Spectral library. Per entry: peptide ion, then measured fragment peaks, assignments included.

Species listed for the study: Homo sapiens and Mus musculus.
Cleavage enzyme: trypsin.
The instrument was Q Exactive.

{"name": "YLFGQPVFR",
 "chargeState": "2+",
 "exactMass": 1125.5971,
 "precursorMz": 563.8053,
 "ions": [[963.531, 7.1, "y8"], [850.453, 94.6, "y7"], [833.427, 2.2, "y7-NH3"], [755.404, 3.9], [703.385, 47.8, "y6"], [646.363, 4.6, "y5"], [629.339, 4.1, "y5-NH3"], [607.359, 3.6], [518.306, 52.0, "y4"], [501.278, 11.3, "y4-NH3"], [494.272, 3.6], [398.201, 2.0], [333.155, 7.9, "int FGQ"], [322.186, 5.4, "y2"], [305.158, 9.3, "y2-NH3"], [284.195, 2.1], [283.142, 10.5], [277.153, 25.0, "b2"], [262.155, 2.1], [261.158, 3.6, "int LF"], [249.158, 94.8, "a2"], [233.164, 7.5, "int LF-CO"], [222.122, 4.2], [215.137, 2.2], [205.096, 5.9, "int FG"], [201.121, 4.3], [199.179, 3.5], [197.127, 7.1, "int PV"], [187.143, 8.1], [177.112, 10.9], [175.118, 14.5, "y1"], [173.127, 4.6], [169.133, 4.4, "int PV-CO"], [159.090, 3.5], [147.112, 3.1], [136.075, 100.0, "imm(Y)"], [133.085, 30.1], [130.085, 3.2], [129.101, 7.4], [120.080, 34.6, "imm(F)"]]}
Reliability: 99%

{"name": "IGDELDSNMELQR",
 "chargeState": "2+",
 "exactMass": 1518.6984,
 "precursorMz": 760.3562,
 "ions": [[1406.610, 10.1, "y12"], [1234.565, 9.7, "y10"], [1118.495, 10.2], [1105.524, 24.5, "y9"], [992.443, 56.9, "y8"], [989.443, 14.3], [877.415, 37.8, "y7"], [793.457, 12.0], [790.384, 13.6, "y6"], [676.338, 10.8, "y5"], [643.272, 8.0], [642.260, 10.5], [545.303, 11.3, "y4"], [529.019, 9.0], [479.201, 10.1], [416.261, 13.0, "y3"], [415.180, 20.3, "b4"], [412.225, 8.7], [411.222, 8.7], [387.186, 13.0, "y6-NH3++"], [303.175, 11.3, "y2"], [302.098, 25.9, "int GDE"], [289.096, 10.8], [286.139, 23.0, "b3"], [252.035, 10.3], [245.076, 15.2], [242.149, 8.0], [212.020, 10.0], [210.025, 100.0], [178.053, 93.7], [175.119, 27.1, "y1"], [173.055, 10.7], [171.112, 9.0, "b2"], [160.042, 15.4], [147.112, 8.0], [136.075, 9.9], [133.043, 17.0], [129.102, 12.8], [120.081, 9.5], [110.071, 15.0]]}
Reliability: 99%

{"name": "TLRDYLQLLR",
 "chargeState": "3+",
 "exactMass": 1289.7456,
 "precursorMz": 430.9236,
 "ions": [[779.442, 4.6], [762.415, 28.0, "b6"], [734.421, 19.0, "a6"], [649.331, 84.8, "b5"], [631.320, 4.8, "b5-H2O"], [622.334, 13.4], [621.339, 40.8, "a5"], [595.360, 10.9, "y9++"], [586.843, 16.6, "y9-NH3++"], [565.308, 12.2], [538.814, 22.0, "y8++"], [530.800, 5.0], [530.356, 27.7], [529.345, 100.0, "y4"], [512.320, 61.1, "y4-NH3"], [511.335, 6.1, "y4-H2O"], [486.268, 54.3, "b4"], [413.078, 24.0], [401.287, 87.4, "y3"], [367.714, 48.2], [320.920, 5.5], [311.172, 38.6], [302.169, 4.8], [288.203, 32.7, "y2"], [271.176, 19.3, "y2-NH3"], [256.172, 15.4], [210.952, 22.0], [208.954, 37.1], [207.046, 5.1], [199.181, 6.1], [187.144, 23.9, "a2"], [178.054, 5.0], [175.119, 75.8, "y1"], [158.093, 10.7, "y1-NH3"], [136.076, 26.7, "imm(Y)"], [126.091, 5.1], [120.081, 17.0], [112.087, 6.0, "imm(R-NH3)"], [110.072, 5.1], [101.072, 28.1, "imm(Q)"]]}
Reliability: 99%

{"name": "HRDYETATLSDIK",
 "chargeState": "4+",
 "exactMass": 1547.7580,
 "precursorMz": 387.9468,
 "ions": [[701.299, 16.7, "b5"], [576.336, 15.4], [575.329, 14.9], [550.225, 16.0], [546.286, 32.2], [533.311, 39.1], [479.214, 18.7, "b8-H2O++ M+1"], [478.711, 16.7, "b8-H2O++"], [462.254, 41.6, "y4"], [437.194, 19.8, "b7++"], [428.188, 19.3, "b7-H2O++"], [402.271, 24.9], [401.677, 62.6, "b6++"], [392.671, 49.8, "b6-H2O++"], [355.069, 52.1], [351.151, 28.0, "b5++"], [289.185, 31.8], [260.196, 57.8, "y2"], [244.165, 16.9], [229.117, 15.2], [218.149, 18.1], [215.139, 35.1], [201.123, 67.1], [199.180, 16.1], [197.128, 37.0], [187.144, 100.0], [185.164, 27.7], [175.119, 33.8], [173.128, 16.7], [159.112, 19.4], [147.112, 84.8, "y1"], [136.075, 41.4, "imm(Y)"], [130.086, 36.1, "y1-NH3"], [129.102, 73.4, "y1-H2O"], [129.054, 19.0], [120.081, 38.1], [110.071, 28.2, "imm(H)"], [104.053, 30.5], [102.055, 21.2, "imm(E)"], [101.071, 14.7]]}
Reliability: 99%

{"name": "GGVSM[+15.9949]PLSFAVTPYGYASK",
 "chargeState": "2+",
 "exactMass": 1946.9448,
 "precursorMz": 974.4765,
 "ions": [[1500.773, 55.0, "y14"], [1290.629, 37.3, "y12"], [1204.594, 12.5], [1056.526, 32.8, "y10"], [986.486, 11.0], [985.502, 17.2, "y9"], [886.428, 53.7, "y8"], [785.381, 100.0, "y7"], [698.376, 10.4], [448.184, 31.7, "b5"], [430.174, 11.0, "b5-H2O"], [384.187, 12.9, "b5-CH4SO"], [349.111, 11.9], [331.106, 13.4], [314.081, 11.7], [305.180, 13.9, "y3"], [235.074, 9.1, "int SM[+15.9949]"], [234.144, 13.7, "y2"], [217.063, 10.3, "int SM[+15.9949]-H2O"], [210.042, 9.6], [210.025, 81.3], [178.053, 79.2], [168.064, 10.7], [147.112, 13.6, "y1"], [136.075, 38.9, "imm(Y)"], [129.102, 12.7, "y1-H2O"]]}
Reliability: 99%